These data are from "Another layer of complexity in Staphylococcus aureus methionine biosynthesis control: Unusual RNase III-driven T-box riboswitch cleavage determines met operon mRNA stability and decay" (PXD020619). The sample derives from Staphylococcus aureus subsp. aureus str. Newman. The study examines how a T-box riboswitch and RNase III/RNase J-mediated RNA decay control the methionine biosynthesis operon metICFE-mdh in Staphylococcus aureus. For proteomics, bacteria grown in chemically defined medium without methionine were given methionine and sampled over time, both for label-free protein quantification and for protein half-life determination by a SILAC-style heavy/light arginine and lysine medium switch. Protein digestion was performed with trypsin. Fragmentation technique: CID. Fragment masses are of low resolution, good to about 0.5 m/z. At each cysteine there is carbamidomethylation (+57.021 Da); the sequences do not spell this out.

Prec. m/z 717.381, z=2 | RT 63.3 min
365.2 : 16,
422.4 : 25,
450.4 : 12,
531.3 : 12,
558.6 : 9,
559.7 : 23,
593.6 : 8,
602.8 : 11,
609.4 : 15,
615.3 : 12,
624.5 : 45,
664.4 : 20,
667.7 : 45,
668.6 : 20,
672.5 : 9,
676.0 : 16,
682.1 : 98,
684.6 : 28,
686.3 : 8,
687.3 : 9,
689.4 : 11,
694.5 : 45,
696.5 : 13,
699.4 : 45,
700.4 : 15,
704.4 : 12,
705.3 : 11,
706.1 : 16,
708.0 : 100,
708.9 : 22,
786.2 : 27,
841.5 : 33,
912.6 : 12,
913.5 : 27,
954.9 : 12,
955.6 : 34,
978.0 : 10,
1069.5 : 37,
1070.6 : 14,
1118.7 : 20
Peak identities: [(365.2, "y3"), (531.3, "y4"), (624.5, "y9^2"), (667.7, "y10^2"), (694.5, "y5"), (708.0, "precursor-18^2"), (841.5, "y6"), (955.6, "y7"), (1069.5, "b8"), (1070.6, "b8 iso1"), (1118.7, "y8")]
Candidate: VSEYNFYR(+10.01)PLK(+8.01)
Estimated confidence: confident, 99%
PTMs: a heavy SILAC label on R8 and a heavy SILAC label on K11
Chemical formula: C55[13C]12H98N10[15N]6O18
Share of listed intensity explained: 42%
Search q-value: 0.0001
Organism: Staphylococcus aureus
Observed mass: 1432.747 Da